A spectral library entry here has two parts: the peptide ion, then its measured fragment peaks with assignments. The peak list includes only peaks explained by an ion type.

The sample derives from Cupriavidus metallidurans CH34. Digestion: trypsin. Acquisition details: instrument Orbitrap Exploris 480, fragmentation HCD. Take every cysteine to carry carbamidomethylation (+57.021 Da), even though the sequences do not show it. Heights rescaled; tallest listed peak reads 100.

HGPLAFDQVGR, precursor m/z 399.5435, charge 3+
158.0925 17 y(1)-NH3
175.1186 63 y(1)
195.0892 24 b(2)
232.1402 42 y(2)
331.2083 29 y(3)
377.2309 13 a(4)
405.2235 35 b(4)
442.2408 100 y(4)-NH3
448.2654 19 a(5)
459.2693 35 y(4)
476.2625 72 b(5)
574.2946 43 y(5)
Chance of being right: 0.99

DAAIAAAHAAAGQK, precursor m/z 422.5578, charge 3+
143.0812 12 internal AA
147.1128 13 y(1)
157.1333 43 internal AI-CO
159.0763 100 a(2)
181.1084 3 internal AH-CO
185.1282 26 internal AI
187.0711 76 b(2)
209.1036 10 internal AH
214.1186 3 internal AAA
240.0984 2 b(3)-H2O
256.1653 16 internal AAI
258.1083 22 b(3)
258.1426 3 y(2)-NH3
280.1393 9 internal AAH
327.2043 2 internal AAIA
332.1937 6 y(3)
333.1719 2 y(7)-NH3++
341.6844 22 y(7)++
351.1779 12 internal AAAH
368.6921 2 y(8)-NH3++
377.2031 10 y(8)++
403.2277 7 y(4)
412.7217 11 y(9)++
448.2407 33 y(10)++
457.2382 3 y(5)-NH3
474.2661 16 y(5)
496.2730 2 y(11)-NH3++
504.7853 5 y(11)++
540.3049 3 y(12)++
540.8026 3 y(12)++ iso1
545.3038 27 y(6)
682.3635 16 y(7)
753.4050 11 y(8)
824.4375 10 y(9)
895.4769 14 y(10)
Chance of being right: 0.99

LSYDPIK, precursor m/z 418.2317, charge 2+
129.1021 36 y(1)-H2O
130.0866 21 y(1)-NH3
136.0757 58 immonium Y
147.1130 49 y(1)
173.1284 51 a(2)
201.1239 25 b(2)
260.1975 18 y(2)
357.2488 100 y(3)
366.1291 18 internal SYD
463.1833 9 internal SYDP
472.2757 10 y(4)
635.3392 21 y(5)
722.3712 74 y(6)
Chance of being right: 0.99

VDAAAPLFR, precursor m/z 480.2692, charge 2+
115.0870 12 internal AA-CO
120.0806 100 immonium F
143.0818 10 internal AA
158.0925 9 y(1)-NH3
159.0771 6 internal DA-CO
169.0969 23 internal AP
175.1188 52 y(1)
183.1490 17 internal PL-CO
187.0709 8 internal DA
187.1075 47 a(2)
211.1449 8 internal PL
215.1022 60 b(2)
240.1340 8 internal AAP
258.1086 15 internal DAA
266.6654 11 y(4)++
286.1396 29 b(3)
305.1611 11 y(2)-NH3
311.1712 10 internal AAAP
329.1459 8 internal DAAA
515.2967 18 y(4)-NH3
532.3240 60 y(4)
586.3358 6 y(5)-NH3
603.3613 40 y(5)
674.3987 43 y(6)
745.4337 63 y(7)
860.4571 45 y(8)
Chance of being right: 0.99